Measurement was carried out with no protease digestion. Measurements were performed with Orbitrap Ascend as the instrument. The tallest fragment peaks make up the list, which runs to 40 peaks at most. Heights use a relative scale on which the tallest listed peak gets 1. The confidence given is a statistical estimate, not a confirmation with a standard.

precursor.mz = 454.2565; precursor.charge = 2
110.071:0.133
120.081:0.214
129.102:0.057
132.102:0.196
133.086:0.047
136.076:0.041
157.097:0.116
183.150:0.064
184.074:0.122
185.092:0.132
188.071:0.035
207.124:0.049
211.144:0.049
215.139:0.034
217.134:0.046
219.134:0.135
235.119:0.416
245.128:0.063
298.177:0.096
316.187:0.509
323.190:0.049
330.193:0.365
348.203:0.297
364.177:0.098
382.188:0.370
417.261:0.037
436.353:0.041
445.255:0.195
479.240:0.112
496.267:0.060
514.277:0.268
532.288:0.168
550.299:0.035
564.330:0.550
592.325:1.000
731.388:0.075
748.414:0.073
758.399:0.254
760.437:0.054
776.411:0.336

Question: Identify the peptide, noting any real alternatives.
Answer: FPHPLPSL
Confidence: firm, 99%

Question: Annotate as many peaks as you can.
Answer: {"immonium H": 110.07, "immonium F": 120.08, "y1": 132.10, "PS-CO internal": 157.10, "PL-CO internal": 183.15, "PS internal": 185.09, "PH-CO internal": 207.12, "PL internal": 211.14, "a2": 217.13, "y2": 219.13, "PH internal": 235.12, "b2": 245.13, "y3-H2O": 298.18, "y3": 316.19, "y6-H2O++": 323.19, "HPL internal": 348.20, "b3-H2O": 364.18, "b3": 382.19, "precursor-H2O++": 445.26, "b4": 479.24, "a5": 564.33, "b5": 592.33, "a7": 748.41, "b7-H2O": 758.40, "y7": 760.44, "b7": 776.41}

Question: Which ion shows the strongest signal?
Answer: m/z: 592.325 | Ion: b5 | Description: the first 5 residues (FPHPL), charge 1+